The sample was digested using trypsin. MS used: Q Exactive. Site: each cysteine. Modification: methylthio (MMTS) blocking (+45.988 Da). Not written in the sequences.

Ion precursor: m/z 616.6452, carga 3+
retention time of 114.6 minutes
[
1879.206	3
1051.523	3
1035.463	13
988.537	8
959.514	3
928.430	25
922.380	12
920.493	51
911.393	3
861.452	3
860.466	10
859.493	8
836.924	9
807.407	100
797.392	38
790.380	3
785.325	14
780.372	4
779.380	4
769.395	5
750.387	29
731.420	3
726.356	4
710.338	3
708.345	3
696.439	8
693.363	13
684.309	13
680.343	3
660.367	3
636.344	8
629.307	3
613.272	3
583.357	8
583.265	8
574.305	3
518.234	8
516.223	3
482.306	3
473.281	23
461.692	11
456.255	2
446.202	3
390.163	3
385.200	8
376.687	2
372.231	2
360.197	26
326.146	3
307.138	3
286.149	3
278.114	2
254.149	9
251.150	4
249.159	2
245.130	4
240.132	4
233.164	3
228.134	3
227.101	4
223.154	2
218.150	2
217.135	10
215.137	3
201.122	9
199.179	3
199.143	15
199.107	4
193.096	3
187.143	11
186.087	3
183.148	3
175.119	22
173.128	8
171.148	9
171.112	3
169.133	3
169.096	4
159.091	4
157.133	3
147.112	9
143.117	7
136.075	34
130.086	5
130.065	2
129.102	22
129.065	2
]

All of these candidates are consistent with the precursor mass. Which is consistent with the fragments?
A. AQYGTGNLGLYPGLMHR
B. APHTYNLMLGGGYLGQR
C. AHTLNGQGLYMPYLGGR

Final answer: B, APHTYNLMLGGGYLGQR.

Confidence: almost certain, 99%
Peak labels: 807.41 = y8 | 920.49 = y9 | 797.39 = b7 | 136.08 = imm. Y | 750.39 = y7 | 360.20 = y3 | 928.43 = b8 | 473.28 = y4 | 175.12 = y1 | 693.36 = y6 | 684.31 = b6 | 217.14 = internal LM-CO | 636.34 = y5 | 143.12 = internal LG-CO | 769.40 = a7 | 245.13 = internal LM | 780.37 = b7-NH3 | 726.36 = internal PHTYNL | 779.38 = b7-H2O | 169.10 = b2 | 1051.52 = y10 | 613.27 = internal PHTYN | 171.11 = internal LG | 790.38 = y8-NH3 | 574.31 = y11-NH3 2+ | 186.09 = internal GQ | 228.13 = internal NL | 286.15 = y2-NH3 | 456.26 = y4-NH3 | 278.11 = internal YN